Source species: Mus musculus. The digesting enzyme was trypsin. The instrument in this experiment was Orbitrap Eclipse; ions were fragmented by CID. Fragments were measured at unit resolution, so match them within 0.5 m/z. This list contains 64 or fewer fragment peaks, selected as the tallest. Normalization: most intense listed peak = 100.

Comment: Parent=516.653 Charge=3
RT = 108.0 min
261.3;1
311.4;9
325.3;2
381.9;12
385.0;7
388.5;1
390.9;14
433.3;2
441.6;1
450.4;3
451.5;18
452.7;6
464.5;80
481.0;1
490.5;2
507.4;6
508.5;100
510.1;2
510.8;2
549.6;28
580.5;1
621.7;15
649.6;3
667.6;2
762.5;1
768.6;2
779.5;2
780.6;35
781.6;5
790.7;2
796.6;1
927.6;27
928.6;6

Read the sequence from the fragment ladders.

The precursor's neutral mass is 1546.937 Da, given m/z 516.653 and charge 3+.

The y-ion series, read from the C-terminus, with a start of 19.018 (water plus a proton):
y1 451.5: +432.5 = K(+304.21)
y2 508.5: +57.0 = G
y3 621.7: +113.2 = L/I
y4 768.6: +146.9 = F
Last y -> MH+ (whole peptide): 779.3 = a gap (residues unknown)

b ladder from the N-terminus, baseline proton = 1.007:
b? 667.6: +666.6 = a gap (residues unknown)
b? 780.6: +113.0 = L/I
b? 927.6: +147.0 = F
MH+ - H2O - last b ion: 602.3 = a gap (residues unknown)

The steps fix [666.6 Da]LFLGK[TMTpro], where a mass stands for residues that they leave open. L = Leu or Ile.

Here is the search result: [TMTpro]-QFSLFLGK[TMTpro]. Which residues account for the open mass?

666.6 Da is [TMTpro]-QFS, whose residues add up to 666.366.
Total: 1546.937 Da calculated, 1546.937 Da from the precursor.

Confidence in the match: 99%
Identified fragments: y2 508.5, b5^2 464.5, b4 780.6, b7^2 or y7-18^2 549.6, b5 927.6, y1 451.5, y3 621.7, b4^2 390.9, b4-18^2 381.9, y3^2 311.4, y4^2 385.0, b5 isotope 928.6, y1 isotope 452.7, b4 isotope 781.6, b3-18 649.6, b3 667.6, y4 768.6